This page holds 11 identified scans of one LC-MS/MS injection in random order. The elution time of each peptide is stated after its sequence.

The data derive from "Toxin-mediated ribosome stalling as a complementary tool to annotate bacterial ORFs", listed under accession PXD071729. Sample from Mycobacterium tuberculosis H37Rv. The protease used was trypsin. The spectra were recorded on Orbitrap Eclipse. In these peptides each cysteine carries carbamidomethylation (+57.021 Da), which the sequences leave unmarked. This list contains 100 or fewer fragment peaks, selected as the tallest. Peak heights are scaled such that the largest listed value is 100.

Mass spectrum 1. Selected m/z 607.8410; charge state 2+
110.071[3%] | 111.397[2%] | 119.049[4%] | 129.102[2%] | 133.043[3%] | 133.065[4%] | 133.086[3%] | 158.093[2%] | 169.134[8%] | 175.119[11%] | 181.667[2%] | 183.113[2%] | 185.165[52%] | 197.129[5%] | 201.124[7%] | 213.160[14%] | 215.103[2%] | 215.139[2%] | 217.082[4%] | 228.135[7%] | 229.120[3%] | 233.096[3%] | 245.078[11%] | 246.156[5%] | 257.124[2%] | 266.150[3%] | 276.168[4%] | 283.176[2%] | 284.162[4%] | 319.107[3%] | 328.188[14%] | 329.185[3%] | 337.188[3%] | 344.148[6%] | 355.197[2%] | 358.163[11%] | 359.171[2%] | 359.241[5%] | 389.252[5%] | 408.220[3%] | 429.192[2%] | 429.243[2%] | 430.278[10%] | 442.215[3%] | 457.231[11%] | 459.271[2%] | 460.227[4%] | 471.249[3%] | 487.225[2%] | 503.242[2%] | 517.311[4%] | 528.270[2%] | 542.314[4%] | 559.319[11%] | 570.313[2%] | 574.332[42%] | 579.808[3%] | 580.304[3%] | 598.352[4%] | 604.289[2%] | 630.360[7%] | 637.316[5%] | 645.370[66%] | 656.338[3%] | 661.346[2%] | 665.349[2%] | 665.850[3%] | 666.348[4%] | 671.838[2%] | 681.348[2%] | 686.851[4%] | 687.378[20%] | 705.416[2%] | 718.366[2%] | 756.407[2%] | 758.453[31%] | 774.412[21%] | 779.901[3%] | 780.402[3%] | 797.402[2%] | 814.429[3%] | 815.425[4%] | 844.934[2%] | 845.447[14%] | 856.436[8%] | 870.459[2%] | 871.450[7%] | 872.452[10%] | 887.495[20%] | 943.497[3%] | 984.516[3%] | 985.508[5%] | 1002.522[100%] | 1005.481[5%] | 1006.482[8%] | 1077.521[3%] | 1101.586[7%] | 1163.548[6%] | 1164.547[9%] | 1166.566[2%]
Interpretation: LVDELAGQLTR
Confidence: almost certain
Lower-ranked matches: none found
Fragment matches: 158.093 y1-NH3; 175.119 y1; 185.165 a2; 197.129 int(LT-H2O); 213.160 b2; 215.103 int(VD); 215.139 int(LT); 217.082 int(DE-CO); 245.078 int(DE); 257.124 int(AGQ); 276.168 y2; 328.188 b3; 344.148 int(VDE); 358.163 int(DEL); 389.252 y3; 457.231 b4; 517.311 y4; 570.313 b5; 574.332 y5; 645.370 y6; 758.453 y7; 887.495 y8; 984.516 y9-H2O; 1002.522 y9; 1101.586 y10
Apparently also in the isolation window: AGVMTPVSACASGAEAIAR, charge 3, m/z 606.97; its peaks: 228.135 b3; 246.156 y2; 359.241 y3; 430.278 y4; 460.227 b5; 559.319 y5; 630.360 y6; 687.378 y7; 774.412 y8; 845.447 y9; 1005.481 y10; 1163.548 y12
Recorded at 73.3 min

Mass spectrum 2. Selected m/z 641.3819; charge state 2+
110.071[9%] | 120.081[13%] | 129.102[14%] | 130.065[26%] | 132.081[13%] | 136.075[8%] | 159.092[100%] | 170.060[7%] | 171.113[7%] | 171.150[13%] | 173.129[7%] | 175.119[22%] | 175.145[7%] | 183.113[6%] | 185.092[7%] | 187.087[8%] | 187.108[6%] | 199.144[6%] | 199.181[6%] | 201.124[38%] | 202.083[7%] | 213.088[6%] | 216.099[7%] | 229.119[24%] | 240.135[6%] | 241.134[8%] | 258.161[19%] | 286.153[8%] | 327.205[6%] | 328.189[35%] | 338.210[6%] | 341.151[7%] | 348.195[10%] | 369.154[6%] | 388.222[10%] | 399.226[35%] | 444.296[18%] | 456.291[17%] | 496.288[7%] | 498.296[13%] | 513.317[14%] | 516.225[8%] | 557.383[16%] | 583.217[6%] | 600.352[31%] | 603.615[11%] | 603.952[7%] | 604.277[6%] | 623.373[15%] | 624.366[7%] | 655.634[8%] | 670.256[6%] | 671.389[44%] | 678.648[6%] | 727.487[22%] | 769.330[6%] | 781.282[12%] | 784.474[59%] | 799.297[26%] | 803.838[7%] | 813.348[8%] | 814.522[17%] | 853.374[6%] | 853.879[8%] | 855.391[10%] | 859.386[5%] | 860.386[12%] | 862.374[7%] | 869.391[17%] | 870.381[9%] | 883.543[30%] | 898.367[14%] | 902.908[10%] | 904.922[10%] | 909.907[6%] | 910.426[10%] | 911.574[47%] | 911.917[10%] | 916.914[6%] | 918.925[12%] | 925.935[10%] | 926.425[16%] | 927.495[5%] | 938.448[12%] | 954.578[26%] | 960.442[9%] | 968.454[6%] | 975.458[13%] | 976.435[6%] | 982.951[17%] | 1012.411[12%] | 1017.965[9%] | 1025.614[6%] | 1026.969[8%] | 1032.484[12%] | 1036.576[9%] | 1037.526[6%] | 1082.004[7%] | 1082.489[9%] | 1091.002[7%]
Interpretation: DIVAVIASPLQR
Confidence: almost certain
Lower-ranked matches: none found
Fragment matches: 175.119 y1; 201.124 a2; 229.119 b2; 286.153 y2-NH3; 328.189 b3; 399.226 b4; 496.288 y4-NH3; 498.296 b5; 513.317 y4; 600.352 y5; 671.389 y6; 784.474 y7; 883.543 y8; 954.578 y9
Apparently also in the isolation window: GHGTDDSEVNPSGILGLVR, charge 3, m/z 641.66; its peaks: 444.296 y4; 557.383 y5; 583.217 b6; 727.487 y7; 814.522 y8; 911.574 y9; 1025.614 y10
Recorded at 96.1 min

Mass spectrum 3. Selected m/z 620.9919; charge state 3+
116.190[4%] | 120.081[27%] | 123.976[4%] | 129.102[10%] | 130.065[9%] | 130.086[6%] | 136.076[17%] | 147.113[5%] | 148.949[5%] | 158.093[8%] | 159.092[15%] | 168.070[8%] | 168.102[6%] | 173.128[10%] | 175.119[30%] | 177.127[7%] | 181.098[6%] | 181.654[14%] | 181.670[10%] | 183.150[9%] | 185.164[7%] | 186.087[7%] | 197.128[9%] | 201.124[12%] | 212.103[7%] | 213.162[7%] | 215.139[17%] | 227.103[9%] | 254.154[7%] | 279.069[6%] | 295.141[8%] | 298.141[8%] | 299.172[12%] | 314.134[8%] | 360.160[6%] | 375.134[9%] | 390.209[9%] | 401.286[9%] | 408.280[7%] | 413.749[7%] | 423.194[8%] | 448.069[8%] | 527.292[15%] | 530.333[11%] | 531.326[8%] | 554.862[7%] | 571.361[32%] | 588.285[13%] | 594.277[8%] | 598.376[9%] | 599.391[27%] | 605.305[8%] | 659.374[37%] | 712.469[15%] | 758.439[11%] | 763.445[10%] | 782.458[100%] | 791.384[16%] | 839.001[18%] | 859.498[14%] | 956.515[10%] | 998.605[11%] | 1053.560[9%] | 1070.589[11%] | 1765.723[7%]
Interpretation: QHPELWPNTVEEILR
Confidence: almost certain
Lower-ranked matches: none found
Fragment matches: 158.093 y1-NH3; 159.092 W immonium; 175.119 y1; 401.286 y3; 527.292 y9-NH3 2+; 530.333 y4; 588.285 b5-NH3; 605.305 b5; 659.374 y5; 758.439 y6; 791.384 b6; 859.498 y7; 956.515 y8-NH3; 1053.560 y9-NH3; 1070.589 y9
Recorded at 103.6 min

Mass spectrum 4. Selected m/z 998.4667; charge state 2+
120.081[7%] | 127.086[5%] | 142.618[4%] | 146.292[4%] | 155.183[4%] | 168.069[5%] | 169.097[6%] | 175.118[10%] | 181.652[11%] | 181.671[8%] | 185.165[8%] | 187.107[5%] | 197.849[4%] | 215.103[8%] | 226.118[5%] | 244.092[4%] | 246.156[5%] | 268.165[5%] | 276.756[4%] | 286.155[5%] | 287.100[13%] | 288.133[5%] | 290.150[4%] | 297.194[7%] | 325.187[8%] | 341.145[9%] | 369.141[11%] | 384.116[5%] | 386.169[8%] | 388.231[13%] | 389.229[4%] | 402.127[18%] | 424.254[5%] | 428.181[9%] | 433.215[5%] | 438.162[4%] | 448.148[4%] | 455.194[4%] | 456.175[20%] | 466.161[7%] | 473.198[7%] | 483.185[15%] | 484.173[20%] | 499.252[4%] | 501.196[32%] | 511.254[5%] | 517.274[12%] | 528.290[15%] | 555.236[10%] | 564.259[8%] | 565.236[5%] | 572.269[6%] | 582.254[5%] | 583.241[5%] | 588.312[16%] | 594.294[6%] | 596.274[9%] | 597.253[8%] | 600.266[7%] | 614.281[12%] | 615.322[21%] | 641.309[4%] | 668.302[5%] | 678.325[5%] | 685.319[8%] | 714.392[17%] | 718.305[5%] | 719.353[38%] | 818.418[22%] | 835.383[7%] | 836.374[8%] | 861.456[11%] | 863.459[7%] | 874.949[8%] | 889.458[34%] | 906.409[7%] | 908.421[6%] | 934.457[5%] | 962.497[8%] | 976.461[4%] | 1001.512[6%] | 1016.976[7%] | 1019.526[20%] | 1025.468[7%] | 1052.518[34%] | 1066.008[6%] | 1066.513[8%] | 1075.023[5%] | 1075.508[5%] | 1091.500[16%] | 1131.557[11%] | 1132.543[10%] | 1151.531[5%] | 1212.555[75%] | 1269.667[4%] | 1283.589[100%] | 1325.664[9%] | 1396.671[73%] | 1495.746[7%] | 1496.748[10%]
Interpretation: VDGNDVLACYAVMAEAAAR
Confidence: almost certain
Lower-ranked matches: none found
Fragment matches: 175.118 y1; 187.107 a2; 215.103 b2; 246.156 y2; 287.100 int(DGN); 369.141 b4-NH3; 386.169 b4; 388.231 y4; 402.127 int(DGND); 473.198 a5; 483.185 b5-H2O; 484.173 b5-NH3; 501.196 b5; 517.274 y5; 572.269 a6; 582.254 b6-H2O; 583.241 b6-NH3; 588.312 y6; 600.266 b6; 719.353 y7; 818.418 y8; 889.458 y9; 1052.518 y10; 1212.555 y11; 1283.589 y12; 1396.671 y13; 1495.746 y14; 1496.748 y14 13C
Recorded at 103.5 min

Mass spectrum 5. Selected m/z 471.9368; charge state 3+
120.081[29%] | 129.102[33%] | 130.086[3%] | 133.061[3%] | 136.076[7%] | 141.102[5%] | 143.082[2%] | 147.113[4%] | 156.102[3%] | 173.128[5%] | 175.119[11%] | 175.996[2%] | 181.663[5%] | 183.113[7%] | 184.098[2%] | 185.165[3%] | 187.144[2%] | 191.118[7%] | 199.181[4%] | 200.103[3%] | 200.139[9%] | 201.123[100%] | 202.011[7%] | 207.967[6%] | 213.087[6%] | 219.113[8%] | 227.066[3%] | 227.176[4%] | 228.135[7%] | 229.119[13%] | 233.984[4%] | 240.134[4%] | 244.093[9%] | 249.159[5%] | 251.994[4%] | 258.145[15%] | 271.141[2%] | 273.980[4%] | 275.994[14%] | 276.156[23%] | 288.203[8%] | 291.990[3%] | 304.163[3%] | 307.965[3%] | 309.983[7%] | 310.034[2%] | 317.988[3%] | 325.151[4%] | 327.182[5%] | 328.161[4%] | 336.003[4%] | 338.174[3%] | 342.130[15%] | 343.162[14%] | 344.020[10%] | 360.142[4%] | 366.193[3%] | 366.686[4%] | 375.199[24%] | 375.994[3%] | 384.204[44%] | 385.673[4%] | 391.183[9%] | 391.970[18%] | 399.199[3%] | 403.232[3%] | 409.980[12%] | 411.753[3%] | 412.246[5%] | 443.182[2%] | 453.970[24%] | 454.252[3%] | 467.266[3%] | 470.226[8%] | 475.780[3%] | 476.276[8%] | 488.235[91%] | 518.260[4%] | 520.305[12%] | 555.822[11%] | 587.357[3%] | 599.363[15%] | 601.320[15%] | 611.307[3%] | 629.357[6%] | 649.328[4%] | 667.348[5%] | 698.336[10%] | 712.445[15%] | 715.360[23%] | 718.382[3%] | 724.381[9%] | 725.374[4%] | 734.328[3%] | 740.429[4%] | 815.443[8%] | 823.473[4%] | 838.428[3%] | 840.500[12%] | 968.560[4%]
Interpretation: GVFAAQQIKPQAR
Confidence: almost certain
Lower-ranked matches: none found
Fragment matches: 120.081 F immonium; 129.102 a2; 175.119 y1; 271.141 int(AAQ); 304.163 b3; 328.161 int(AQQ); 375.199 b4; 399.199 int(AAQQ); 412.246 y7-NH3 2+; 476.276 y8-NH3 2+; 520.305 y9 2+; 555.822 y10 2+; 599.363 y5; 629.357 y11 2+; 712.445 y6; 815.443 b8; 823.473 y7-NH3; 840.500 y7; 968.560 y8
Apparently also in the isolation window: DLNIPDEK, charge 2, m/z 472.24; its peaks: 147.113 y1; 229.119 b2; 276.156 y2; 343.162 b3; 391.183 y3; 488.235 y4; 601.320 y5; 715.360 y6
Recorded at 52.6 min

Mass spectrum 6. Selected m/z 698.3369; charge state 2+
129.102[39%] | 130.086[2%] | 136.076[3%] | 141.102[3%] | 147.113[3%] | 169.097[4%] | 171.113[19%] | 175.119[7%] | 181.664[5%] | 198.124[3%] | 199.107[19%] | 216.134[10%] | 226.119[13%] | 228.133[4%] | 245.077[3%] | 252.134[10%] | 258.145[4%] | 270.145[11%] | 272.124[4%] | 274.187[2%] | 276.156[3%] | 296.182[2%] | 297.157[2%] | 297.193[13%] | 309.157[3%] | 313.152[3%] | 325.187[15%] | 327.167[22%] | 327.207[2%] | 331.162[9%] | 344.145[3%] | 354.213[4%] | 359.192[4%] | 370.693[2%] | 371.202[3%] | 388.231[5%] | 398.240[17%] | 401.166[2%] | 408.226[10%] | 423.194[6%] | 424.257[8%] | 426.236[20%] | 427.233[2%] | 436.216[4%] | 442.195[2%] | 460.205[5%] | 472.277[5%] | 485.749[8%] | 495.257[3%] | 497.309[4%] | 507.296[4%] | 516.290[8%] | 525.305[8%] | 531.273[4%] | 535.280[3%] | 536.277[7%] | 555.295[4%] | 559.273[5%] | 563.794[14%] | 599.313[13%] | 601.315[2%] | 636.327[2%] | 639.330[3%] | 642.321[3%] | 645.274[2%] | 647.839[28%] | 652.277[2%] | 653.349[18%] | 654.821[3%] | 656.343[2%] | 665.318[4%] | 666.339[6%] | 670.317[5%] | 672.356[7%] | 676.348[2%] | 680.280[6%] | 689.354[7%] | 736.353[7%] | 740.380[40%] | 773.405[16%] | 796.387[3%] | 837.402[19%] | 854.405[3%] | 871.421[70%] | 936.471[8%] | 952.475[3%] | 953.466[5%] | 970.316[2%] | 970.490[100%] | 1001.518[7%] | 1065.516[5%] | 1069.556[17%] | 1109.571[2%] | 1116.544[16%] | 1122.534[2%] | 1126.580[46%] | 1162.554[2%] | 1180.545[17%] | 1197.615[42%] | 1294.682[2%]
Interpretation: SKDEVTAELM(+15.99)EK
Confidence: almost certain
Lower-ranked matches: none found
Fragment matches: 129.102 y1-H2O; 130.086 y1-NH3; 147.113 y1; 198.124 b2-H2O; 199.107 b2-NH3; 216.134 b2; 258.145 y2-H2O; 276.156 y2; 313.152 b3-H2O; 331.162 b3; 359.192 y3-CH4SO; 423.194 y3; 442.195 b4-H2O; 460.205 b4; 472.277 y4-CH4SO; 536.277 y4; 559.273 b5; 654.821 y11 2+; 665.318 y5; 666.339 prec-CH4SO 2+; 672.356 y6-CH4SO; 736.353 y6; 773.405 y7-CH4SO; 837.402 y7; 936.471 y8; 1001.518 y9-CH4SO; 1065.516 y9; 1116.544 y10-CH4SO; 1180.545 y10
Apparently also in the isolation window: TPAGVVMSHQNVR, charge 2, m/z 698.36; its peaks: 175.119 y1; 270.145 b3; 274.187 y2; 327.167 b4; 388.231 y3; 426.236 b5; 516.290 y4; 525.305 b6; 653.349 y5; 656.343 b7; 740.380 y6; 871.421 y7; 970.490 y8; 1069.556 y9; 1122.534 b11; 1126.580 y10; 1197.615 y11
Recorded at 43.4 min

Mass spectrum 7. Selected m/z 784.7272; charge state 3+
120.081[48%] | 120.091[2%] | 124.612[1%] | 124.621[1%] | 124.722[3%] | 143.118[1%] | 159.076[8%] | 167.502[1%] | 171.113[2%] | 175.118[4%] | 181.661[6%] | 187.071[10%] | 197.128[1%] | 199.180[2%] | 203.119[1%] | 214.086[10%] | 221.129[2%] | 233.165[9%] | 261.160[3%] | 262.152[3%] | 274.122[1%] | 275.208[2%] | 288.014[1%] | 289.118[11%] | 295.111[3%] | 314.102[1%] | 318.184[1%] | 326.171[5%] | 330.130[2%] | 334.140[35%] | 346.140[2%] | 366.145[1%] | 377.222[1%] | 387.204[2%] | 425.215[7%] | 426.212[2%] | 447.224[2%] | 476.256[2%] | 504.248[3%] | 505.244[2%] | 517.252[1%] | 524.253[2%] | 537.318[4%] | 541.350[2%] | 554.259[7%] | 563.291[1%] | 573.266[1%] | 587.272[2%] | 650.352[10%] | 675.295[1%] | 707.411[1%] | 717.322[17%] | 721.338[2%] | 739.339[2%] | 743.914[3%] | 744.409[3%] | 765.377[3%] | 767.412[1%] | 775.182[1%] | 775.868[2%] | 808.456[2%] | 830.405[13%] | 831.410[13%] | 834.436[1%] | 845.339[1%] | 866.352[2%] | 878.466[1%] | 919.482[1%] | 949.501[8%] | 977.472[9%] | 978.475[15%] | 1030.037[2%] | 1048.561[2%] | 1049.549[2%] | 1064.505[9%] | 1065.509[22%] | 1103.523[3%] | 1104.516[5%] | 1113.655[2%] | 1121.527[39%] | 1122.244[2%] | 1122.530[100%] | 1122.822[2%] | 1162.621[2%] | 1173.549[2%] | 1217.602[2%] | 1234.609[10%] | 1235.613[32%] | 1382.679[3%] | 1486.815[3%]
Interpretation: FM(+15.99)AEELEPLDLVALDPYDKK
Confidence: almost certain
Lower-ranked matches: none found
Fragment matches: 120.081 F immonium; 275.208 y2; 295.111 b2; 366.145 b3; 650.352 y5; 743.914 y13 2+; 744.409 y13 2+ 13C; 765.377 y6; 866.352 b7; 878.466 y7; 949.501 y8; 1048.561 y9; 1103.523 b19 2+; 1486.815 y13
Apparently also in the isolation window: DAFLGSFLYEYSR, charge 2, m/z 784.38; its peaks: 175.118 y1; 187.071 b2; 262.152 y2; 334.140 b3; 425.215 y3; 447.224 b4; 504.248 b5; 554.259 y4; 717.322 y5; 830.405 y6; 977.472 y7; 1064.505 y8; 1121.527 y9; 1234.609 y10
Recorded at 108.8 min

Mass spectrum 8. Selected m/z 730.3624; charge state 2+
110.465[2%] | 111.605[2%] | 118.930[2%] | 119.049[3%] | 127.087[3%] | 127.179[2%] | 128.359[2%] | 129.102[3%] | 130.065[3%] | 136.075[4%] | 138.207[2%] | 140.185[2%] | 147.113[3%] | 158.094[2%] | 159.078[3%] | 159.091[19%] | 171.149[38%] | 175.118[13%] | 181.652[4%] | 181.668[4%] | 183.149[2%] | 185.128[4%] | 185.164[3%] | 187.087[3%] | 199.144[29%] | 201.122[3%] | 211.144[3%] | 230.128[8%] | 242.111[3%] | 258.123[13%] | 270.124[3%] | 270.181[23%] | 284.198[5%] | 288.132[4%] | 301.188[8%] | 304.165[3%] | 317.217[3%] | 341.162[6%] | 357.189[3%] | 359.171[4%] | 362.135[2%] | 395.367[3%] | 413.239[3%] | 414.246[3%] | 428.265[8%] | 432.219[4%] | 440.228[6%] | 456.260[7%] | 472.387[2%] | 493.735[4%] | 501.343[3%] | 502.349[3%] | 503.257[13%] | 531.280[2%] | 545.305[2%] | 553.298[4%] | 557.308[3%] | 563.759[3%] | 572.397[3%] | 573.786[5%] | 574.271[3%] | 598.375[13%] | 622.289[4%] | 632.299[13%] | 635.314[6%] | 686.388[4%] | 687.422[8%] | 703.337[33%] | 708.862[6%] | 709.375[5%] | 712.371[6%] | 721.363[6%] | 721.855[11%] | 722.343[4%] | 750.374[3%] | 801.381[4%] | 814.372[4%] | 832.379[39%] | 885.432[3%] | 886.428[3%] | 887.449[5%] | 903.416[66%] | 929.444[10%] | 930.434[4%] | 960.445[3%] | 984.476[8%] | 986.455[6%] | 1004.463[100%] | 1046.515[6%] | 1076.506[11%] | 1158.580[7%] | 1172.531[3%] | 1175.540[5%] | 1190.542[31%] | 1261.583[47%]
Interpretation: VVAWTAEAEAQER
Confidence: almost certain
Lower-ranked matches: none found
Fragment matches: 158.094 y1-NH3; 159.091 W immonium; 171.149 a2; 175.118 y1; 199.144 b2; 230.128 int(AW-CO); 258.123 int(AW); 270.124 int(WT-H2O); 270.181 b3; 288.132 int(WT); 304.165 y2; 341.162 int(AWT-H2O); 357.189 int(VAW); 359.171 int(AWT); 428.265 a4; 432.219 y3; 456.260 b4; 493.735 y9-H2O 2+; 503.257 y4; 557.308 b5; 622.289 y11-H2O 2+; 632.299 y5; 703.337 y6; 721.363 prec-H2O 2+; 721.855 prec-NH3 2+; 814.372 y7-H2O; 832.379 y7; 903.416 y8; 986.455 y9-H2O; 1004.463 y9; 1172.531 y10-H2O; 1190.542 y10; 1261.583 y11
Recorded at 62.0 min

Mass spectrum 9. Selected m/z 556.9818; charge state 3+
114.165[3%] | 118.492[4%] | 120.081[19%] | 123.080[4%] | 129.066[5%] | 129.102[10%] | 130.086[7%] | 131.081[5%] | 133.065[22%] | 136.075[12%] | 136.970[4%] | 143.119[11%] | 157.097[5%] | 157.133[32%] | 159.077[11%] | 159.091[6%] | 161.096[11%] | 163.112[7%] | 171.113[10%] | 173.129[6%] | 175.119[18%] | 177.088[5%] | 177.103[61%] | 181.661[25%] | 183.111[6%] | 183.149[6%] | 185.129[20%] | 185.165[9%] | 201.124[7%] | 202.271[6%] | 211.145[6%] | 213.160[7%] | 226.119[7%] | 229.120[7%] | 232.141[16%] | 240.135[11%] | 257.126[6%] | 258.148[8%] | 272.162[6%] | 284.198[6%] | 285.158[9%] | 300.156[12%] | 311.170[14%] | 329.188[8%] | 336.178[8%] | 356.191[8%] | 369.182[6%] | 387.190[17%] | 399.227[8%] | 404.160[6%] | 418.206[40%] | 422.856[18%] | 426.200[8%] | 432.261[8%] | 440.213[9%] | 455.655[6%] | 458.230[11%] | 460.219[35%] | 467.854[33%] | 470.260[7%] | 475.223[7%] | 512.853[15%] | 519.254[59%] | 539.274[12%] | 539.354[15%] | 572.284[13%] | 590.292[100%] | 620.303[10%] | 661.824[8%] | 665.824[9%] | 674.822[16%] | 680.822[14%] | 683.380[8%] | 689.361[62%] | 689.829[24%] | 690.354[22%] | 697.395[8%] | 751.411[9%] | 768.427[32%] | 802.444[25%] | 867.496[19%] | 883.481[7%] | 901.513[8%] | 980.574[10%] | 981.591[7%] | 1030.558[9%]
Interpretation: ALVGQAVEVLVATGEGR
Confidence: almost certain
Lower-ranked matches: none found
Fragment matches: 157.133 a2; 175.119 y1; 185.129 b2; 232.141 y2; 257.126 int(GQA); 272.162 int(VAT); 284.198 b3; 285.158 int(VGQ); 300.156 int(AVE); 336.178 y7-H2O 2+; 356.191 int(VGQA); 399.227 int(AVEV); 418.206 y4; 519.254 y5; 572.284 y6-H2O; 590.292 y6; 689.361 y7; 768.427 b8; 802.444 y8; 867.496 b9; 901.513 y9; 980.574 b10; 1030.558 y10
Recorded at 105.5 min

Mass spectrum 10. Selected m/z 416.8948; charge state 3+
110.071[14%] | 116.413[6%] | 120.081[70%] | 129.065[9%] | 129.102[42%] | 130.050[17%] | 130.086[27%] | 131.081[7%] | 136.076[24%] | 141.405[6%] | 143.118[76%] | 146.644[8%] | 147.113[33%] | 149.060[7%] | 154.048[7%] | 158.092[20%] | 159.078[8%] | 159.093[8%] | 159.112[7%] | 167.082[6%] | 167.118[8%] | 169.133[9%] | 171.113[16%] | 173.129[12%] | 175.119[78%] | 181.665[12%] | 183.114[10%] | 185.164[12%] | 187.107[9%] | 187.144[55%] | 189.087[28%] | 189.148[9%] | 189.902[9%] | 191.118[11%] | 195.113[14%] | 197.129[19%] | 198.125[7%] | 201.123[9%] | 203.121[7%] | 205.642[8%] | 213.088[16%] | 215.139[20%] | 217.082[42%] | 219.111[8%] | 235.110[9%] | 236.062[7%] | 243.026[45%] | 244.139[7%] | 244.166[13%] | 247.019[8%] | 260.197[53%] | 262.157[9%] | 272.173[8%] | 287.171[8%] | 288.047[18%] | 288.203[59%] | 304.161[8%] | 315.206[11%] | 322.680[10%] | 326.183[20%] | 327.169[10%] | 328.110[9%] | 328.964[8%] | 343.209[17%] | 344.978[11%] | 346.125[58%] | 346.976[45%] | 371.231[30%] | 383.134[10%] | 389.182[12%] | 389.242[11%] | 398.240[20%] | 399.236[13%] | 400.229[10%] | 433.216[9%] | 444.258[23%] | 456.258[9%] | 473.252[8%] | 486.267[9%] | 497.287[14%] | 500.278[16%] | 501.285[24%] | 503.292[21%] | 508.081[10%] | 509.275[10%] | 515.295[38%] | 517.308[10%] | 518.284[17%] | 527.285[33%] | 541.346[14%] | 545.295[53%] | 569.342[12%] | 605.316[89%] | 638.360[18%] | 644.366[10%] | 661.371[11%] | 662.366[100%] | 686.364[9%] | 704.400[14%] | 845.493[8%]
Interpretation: KSVTEVSEELK
Confidence: almost certain
Lower-ranked matches: none found
Fragment matches: 129.102 y1-H2O; 130.086 y1-NH3; 147.113 y1; 198.125 b2-H2O; 260.197 y2; 315.206 b3; 322.680 b6 2+; 346.125 int(SEE); 371.231 y3-H2O; 389.242 y3; 398.240 b4-H2O; 500.278 y4-H2O; 518.284 y4; 527.285 b5-H2O; 545.295 b5; 605.316 y5; 644.366 b6; 686.364 y6-H2O
Recorded at 45.1 min

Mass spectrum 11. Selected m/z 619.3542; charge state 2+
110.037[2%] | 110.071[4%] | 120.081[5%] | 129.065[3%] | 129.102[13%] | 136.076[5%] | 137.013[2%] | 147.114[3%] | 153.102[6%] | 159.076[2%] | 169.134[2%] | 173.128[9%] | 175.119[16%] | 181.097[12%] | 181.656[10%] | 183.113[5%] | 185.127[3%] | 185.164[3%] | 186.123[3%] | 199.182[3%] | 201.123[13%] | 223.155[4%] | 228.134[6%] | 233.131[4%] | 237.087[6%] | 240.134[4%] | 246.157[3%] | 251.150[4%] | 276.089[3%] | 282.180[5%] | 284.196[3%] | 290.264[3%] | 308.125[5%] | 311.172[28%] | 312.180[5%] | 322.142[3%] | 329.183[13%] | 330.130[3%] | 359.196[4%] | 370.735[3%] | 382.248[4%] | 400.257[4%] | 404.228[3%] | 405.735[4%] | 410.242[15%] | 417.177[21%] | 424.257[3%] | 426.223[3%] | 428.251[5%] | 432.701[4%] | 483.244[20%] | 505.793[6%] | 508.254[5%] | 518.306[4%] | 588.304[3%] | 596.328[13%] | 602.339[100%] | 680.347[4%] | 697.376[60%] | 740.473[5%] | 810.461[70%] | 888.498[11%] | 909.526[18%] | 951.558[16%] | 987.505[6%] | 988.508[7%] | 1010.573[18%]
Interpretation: AGVTVITLGNHR
Confidence: almost certain
Lower-ranked matches: none found
Fragment matches: 110.071 H immonium; 129.065 b2; 173.128 int(VT-CO); 175.119 y1; 183.113 int(VT-H2O); 201.123 int(VT); 228.134 b3; 311.172 b4-H2O; 312.180 y2; 329.183 b4; 400.257 a5; 405.735 y7 2+; 410.242 b5-H2O; 426.223 y3; 428.251 b5; 483.244 y4; 505.793 y9 2+; 596.328 y5; 680.347 y6-NH3; 697.376 y6; 810.461 y7; 909.526 y8; 1010.573 y9
Recorded at 61.1 min